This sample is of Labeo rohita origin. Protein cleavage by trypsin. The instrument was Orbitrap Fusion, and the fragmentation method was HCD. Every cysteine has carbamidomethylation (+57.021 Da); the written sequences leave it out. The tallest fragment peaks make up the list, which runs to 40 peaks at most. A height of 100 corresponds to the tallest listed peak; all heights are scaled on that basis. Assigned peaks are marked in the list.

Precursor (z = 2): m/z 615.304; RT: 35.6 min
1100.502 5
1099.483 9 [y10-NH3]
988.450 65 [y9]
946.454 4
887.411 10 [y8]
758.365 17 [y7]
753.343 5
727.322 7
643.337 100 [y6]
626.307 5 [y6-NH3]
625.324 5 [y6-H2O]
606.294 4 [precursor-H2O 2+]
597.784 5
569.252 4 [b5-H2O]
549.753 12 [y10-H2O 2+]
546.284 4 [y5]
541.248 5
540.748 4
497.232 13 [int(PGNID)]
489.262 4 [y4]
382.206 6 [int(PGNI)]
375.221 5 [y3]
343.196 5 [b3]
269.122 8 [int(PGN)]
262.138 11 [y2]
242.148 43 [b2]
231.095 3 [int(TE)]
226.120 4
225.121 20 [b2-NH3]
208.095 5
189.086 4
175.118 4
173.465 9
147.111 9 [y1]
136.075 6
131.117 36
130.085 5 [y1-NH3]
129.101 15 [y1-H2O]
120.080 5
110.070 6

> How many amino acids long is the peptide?
Residue count: 11.

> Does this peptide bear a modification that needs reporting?
Nope.

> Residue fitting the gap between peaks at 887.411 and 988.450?
Measured gap 101.039 versus residue mass 101.048: a match to threonine (T).

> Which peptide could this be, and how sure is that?
LQTEDPGNIDK
How sure: 99%

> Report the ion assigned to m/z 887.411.
What appears at m/z 887.411 is y8, namely the last 8 residues (EDPGNIDK), charge 1+.

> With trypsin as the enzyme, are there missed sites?
None present.

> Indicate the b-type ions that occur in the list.
b2 and b3.

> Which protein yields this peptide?
Zinc-binding protein A33 (H4Q32_004326, A0ABQ8MY51), residues 444 to 454; number of other genes with the same peptide: 2.